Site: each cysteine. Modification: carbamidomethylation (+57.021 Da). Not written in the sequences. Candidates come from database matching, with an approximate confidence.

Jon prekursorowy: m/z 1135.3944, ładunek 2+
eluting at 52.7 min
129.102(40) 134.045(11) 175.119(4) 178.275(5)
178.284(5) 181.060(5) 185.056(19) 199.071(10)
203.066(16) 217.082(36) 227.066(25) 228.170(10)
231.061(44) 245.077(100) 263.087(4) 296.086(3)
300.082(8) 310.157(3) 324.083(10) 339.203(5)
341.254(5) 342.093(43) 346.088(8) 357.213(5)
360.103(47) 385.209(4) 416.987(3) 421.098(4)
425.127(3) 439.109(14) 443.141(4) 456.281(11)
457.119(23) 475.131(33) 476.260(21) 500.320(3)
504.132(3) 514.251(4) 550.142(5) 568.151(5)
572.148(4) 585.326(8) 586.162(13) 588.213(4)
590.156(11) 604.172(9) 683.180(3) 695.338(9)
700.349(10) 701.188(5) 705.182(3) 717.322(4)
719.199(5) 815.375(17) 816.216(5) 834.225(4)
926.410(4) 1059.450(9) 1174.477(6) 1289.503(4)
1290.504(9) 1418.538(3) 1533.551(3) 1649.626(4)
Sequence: VKLDEDDEDDDEDDEDDED
Conf.: 99%
Modifications: none
Chemical formula: C86H124N20O52
Precursor mass error: +3.0 ppm
Intensity explained: 41%
Bond coverage: 13 of 18
Source protein: Nucleophosmin (Npm1, Q61937)
Protein positions: 156-174
Organism: Mus musculus
Precursor neutral mass: 2268.774 Da
Fragment assignments:
y2-H2O 245.077
y3-H2O 360.103
y4-H2O 475.131
b7 815.375
y1 134.045
b4 456.281
b6 700.349
b2 228.170
b9 1059.450
y5-H2O 604.172
internal DDD 346.088
b5 585.326
b10 1174.477
b3 341.254
y6-H2O 719.199
internal KLD 357.213
y7-H2O 834.225
y2 263.087
b8-H2O 926.410
b11 1289.503
b13 1533.551
b12 1418.538

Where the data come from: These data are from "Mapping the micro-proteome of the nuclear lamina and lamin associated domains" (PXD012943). Sample origin: Mus musculus. The protease used was trypsin. Acquisition details: instrument LTQ Orbitrap, fragmentation HCD.